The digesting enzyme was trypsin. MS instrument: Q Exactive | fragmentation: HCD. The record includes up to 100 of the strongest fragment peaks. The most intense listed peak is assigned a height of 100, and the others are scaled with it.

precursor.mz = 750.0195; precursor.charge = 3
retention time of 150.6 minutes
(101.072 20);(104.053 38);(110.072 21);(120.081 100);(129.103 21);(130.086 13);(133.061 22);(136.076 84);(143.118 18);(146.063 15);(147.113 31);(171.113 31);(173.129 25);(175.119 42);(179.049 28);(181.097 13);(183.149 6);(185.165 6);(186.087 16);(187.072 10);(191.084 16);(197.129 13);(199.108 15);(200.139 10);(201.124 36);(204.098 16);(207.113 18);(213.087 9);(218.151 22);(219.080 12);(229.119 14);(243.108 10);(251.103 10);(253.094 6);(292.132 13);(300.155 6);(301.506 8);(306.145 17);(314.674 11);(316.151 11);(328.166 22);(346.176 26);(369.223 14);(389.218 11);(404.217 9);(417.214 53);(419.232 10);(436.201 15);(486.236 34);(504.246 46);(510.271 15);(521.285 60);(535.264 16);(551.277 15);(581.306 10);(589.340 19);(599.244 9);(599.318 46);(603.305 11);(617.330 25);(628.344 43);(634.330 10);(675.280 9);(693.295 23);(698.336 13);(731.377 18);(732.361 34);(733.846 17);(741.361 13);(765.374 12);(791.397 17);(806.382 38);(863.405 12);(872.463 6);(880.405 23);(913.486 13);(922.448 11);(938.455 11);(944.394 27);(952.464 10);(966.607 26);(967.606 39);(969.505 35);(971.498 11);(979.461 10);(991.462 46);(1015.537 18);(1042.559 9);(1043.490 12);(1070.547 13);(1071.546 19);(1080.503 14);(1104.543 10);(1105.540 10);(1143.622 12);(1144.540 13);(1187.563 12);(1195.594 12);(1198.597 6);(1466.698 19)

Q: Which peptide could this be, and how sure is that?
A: [Gln->pyro-Glu]-QQHGSTAIGQITVDMVYGGM[Oxidation]R (98%)

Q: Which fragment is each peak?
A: 175.119 y1 | 436.201 y4 | 698.336 y6 | 944.394 y8 | 693.295 b7 | 806.382 b8 | 863.405 b9 | 991.462 b10 | 1104.543 b11 | 603.305 b12++ | 535.264 y5-CH4SO | 634.330 y6-CH4SO | 765.374 y7-CH4SO | 880.405 y8-CH4SO | 675.280 b7-H2O | 1187.563 b12-H2O | 316.151 internal TVD | 101.072 Q immonium | 104.053 M immonium | 110.072 H immonium | 136.076 Y immonium | 1105.540 b11 iso1

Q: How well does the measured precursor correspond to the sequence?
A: The computed m/z is 750.0210; the error is therefore -2.0 ppm.

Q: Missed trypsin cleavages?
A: None present.

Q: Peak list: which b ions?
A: b7, b8, b9, b10, b11 and b12.

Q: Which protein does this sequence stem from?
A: Citrate synthase (CS, A0A8V1A0Y3, Gallus gallus), residues 57 to 77.